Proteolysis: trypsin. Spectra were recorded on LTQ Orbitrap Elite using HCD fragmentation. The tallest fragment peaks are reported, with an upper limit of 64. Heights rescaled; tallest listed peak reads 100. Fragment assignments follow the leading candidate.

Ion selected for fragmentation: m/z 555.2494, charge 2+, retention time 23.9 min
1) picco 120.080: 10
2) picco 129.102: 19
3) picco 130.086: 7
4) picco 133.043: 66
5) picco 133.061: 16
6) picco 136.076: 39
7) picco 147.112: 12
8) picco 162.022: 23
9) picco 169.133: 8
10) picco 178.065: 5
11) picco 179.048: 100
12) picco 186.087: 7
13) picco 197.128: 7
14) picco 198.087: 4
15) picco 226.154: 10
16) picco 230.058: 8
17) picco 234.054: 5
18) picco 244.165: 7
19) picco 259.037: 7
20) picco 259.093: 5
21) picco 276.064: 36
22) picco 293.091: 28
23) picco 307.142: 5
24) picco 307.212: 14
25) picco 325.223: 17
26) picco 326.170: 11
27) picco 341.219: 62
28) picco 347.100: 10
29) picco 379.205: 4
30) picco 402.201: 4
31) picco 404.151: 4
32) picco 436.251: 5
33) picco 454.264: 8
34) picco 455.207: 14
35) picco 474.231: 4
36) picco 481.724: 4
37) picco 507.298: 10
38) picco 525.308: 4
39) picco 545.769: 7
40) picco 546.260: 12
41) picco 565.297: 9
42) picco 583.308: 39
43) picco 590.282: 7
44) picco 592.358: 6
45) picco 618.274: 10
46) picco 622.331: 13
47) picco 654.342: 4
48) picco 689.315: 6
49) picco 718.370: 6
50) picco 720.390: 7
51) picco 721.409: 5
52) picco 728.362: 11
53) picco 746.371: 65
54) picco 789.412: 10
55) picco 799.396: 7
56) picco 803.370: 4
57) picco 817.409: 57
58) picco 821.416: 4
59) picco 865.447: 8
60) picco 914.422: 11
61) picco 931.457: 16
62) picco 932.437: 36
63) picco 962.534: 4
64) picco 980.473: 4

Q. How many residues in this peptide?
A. A total of 9 residues.

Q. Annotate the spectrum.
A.
mz,ion
179.048,y1
293.091,y2
226.154,b2
325.223,b3
454.264,b4
583.308,b5
746.371,b6
817.409,b7
931.457,b8
276.064,y2-NH3
347.100,y3-NH3
307.212,b3-H2O
436.251,b4-H2O
565.297,b5-H2O
728.362,b6-H2O
799.396,b7-H2O
914.422,b8-NH3
789.412,a7
169.133,PV-CO internal
186.087,AN internal
197.128,PV internal
259.093,EE internal
326.170,PVE internal
618.274,PVEEY internal
689.315,PVEEYA internal
133.043,immonium C(cam)
136.076,immonium Y

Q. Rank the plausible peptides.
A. {"KPVEEYANC[+57.0215]": "confident, 99%"}

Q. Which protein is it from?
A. Serotransferrin (TF, P02787), residues 588 to 596.

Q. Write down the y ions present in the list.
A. y1 and y2.